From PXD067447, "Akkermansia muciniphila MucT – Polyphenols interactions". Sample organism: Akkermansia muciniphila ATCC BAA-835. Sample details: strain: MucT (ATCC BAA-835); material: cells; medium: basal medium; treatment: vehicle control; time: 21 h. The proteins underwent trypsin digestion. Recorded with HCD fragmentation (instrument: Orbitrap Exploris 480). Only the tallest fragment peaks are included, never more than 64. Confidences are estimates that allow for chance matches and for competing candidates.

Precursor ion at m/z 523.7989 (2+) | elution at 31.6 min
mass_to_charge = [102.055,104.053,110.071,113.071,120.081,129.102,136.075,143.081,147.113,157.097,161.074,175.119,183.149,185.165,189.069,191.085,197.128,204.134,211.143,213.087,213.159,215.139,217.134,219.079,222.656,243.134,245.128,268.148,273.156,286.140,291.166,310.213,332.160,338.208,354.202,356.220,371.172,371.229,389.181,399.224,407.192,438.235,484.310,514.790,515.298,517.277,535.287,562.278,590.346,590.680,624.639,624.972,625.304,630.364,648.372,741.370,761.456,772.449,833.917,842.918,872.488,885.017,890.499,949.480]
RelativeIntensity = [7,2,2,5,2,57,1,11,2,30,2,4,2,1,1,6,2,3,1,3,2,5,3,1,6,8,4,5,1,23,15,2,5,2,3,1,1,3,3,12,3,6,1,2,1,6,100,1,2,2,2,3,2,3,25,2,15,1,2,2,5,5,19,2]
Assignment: GVELIPFSGK - 50% / GVELLPFSGK - 50%
I/L variants: identical fragment masses.
Fragment ions for the first candidate:
  102.06 E immonium
  120.08 F immonium
  129.10 a_2
  147.11 y_1
  157.10 b_2
  183.15 int. IP-28
  204.13 y_2
  211.14 int. IP
  215.14 int. EL-28
  217.13 int. PF-28
  243.13 int. EL
  245.13 int. PF
  268.15 y_5^2
  273.16 y_3-18
  286.14 b_3
  291.17 y_3
  332.16 int. PFS
  338.21 int. ELI-18
  356.22 int. ELI
  371.23 a_4
  389.18 int. PFSG
  399.22 b_4
  438.24 y_4
  514.79 p-18^2
  517.28 y_5-18
  535.29 y_5
  630.36 y_6-18
  648.37 y_6
  761.46 y_7
  872.49 y_8-18
  890.50 y_8